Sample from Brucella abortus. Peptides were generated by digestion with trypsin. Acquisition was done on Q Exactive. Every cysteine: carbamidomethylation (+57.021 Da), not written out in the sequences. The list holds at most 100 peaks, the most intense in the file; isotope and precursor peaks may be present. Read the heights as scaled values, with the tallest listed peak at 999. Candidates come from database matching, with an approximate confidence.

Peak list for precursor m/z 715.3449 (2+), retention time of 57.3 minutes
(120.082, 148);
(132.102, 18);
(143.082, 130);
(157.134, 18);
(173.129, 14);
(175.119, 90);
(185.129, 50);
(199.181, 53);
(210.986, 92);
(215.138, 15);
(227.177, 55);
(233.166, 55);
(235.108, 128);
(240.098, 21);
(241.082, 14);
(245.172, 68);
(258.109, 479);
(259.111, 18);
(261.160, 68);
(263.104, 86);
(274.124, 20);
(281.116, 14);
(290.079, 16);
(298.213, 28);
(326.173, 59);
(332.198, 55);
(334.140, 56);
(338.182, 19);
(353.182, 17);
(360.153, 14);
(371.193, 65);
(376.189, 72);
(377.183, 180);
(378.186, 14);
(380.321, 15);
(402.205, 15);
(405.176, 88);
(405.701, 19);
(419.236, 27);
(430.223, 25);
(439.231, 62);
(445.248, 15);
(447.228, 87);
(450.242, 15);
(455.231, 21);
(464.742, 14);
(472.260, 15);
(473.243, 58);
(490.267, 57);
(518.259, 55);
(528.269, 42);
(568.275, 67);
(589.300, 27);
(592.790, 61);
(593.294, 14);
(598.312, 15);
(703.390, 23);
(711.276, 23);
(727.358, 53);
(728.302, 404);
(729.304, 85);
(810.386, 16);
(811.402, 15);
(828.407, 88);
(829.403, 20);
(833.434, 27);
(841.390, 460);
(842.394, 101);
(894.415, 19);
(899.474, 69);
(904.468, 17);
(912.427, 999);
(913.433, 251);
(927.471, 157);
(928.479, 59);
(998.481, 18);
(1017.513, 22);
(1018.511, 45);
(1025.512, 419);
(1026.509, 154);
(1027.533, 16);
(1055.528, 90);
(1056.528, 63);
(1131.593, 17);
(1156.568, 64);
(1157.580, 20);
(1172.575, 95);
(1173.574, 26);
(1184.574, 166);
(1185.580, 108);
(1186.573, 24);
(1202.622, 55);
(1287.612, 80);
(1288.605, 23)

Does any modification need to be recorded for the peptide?
No, there is none to report.

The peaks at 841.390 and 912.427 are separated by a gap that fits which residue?
Gap of 71.037 observed, consistent with residue mass 71.037 for alanine (A).

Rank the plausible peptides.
{"AADFLAICETYR": "very high"}

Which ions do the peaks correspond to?
immonium F (120.082); b2 (143.082); int. LA-CO (157.134); y1 (175.119); int. LA (185.129); int. FL-CO (233.166); int. DF-CO (235.108); b3-H2O (240.098); b3 (258.109); b3 iso1 (259.111); int. FL (261.160); int. DF (263.104); int. CE (290.079); int. LAI (298.213); int. FLA (332.198); int. ADF (334.140); y2 (338.182); int. DFL (376.189); a4 (377.183); a4 iso1 (378.186); b4 (405.176); y3 (439.231); int. ADFL (447.228); a5 (490.267); b5 (518.259); y4 (568.275); b6 (589.300); y5-NH3 (711.276); y5 (728.302); y5 iso1 (729.304); y6 (841.390); y6 iso1 (842.394); y7-H2O (894.415); y7 (912.427); y7 iso1 (913.433); y8 (1025.512); y8 iso1 (1026.509); y9 (1172.575); y9 iso1 (1173.574); y10 (1287.612); y10 iso1 (1288.605)
Probably mixed in: LCRPAETVQELL, charge 2, m/z 714.88; its peaks: y1 (132.102); b2 (274.124); b3 (430.223); b5 (598.312); b6 (727.358); b7 (828.407); b8 (927.471); b9 (1055.528); b10 (1184.574)